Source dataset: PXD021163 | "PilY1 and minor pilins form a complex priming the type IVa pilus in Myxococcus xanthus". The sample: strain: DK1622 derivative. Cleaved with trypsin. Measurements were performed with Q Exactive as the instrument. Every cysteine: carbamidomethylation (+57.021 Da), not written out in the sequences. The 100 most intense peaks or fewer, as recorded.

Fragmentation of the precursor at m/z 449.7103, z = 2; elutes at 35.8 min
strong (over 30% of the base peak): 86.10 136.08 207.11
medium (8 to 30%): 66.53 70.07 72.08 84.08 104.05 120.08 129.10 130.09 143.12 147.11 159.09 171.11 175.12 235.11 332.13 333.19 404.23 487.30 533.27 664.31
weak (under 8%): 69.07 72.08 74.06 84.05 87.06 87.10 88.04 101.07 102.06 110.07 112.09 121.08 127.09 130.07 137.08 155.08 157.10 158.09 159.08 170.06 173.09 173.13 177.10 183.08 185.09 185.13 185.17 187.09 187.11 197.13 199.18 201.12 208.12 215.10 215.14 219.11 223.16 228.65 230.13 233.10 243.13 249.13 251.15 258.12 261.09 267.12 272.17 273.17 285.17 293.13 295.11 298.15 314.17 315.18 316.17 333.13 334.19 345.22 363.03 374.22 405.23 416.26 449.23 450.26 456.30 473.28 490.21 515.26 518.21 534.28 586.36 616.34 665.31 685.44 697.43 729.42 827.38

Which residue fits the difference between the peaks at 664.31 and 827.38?
Measured gap 163.07 versus residue mass 163.06: a match to tyrosine (Y).

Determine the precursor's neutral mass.
(m/z − 1.00728) × 2 = 897.406 Da.

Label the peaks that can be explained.
- 147.11: y_1
- 333.19: y_2
- 404.23: y_3
- 533.27: y_4
- 664.31: y_5
- 827.38: y_6
- 235.11: b_2
- 129.10: y_1-H2O
- 130.09: y_1-NH3
- 315.18: y_2-H2O
- 316.17: y_2-NH3
- 515.26: y_4-H2O
- 207.11: a_2
- 230.13: internal AW-CO
- 233.10: internal ME-CO
- 258.12: internal AW
- 261.09: internal ME
- 267.12: internal YM-CO
- 295.11: internal YM
- 332.13: internal MEA
- 518.21: internal MEAW
- 84.05: imm E-H2O
- 84.08: imm K-NH3
- 102.06: imm E
- 104.05: imm M
- 136.08: imm Y
- 159.09: imm W
- 137.08: imm Y 13C
- 208.12: a_2 13C
- 333.13: internal MEA 13C
- 334.19: y_2 13C
- 405.23: y_3 13C
- 534.28: y_4 13C
- 665.31: y_5 13C

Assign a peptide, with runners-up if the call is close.
AYMEAWK
ID confidence: secure
Looks chimeric with: AVLEAAGIR/2 at m/z 450.27, with b_2 171.11, y_1 175.12, y_3 345.22, y_4 416.26, y_5 487.30, y_6 616.34, y_7 729.42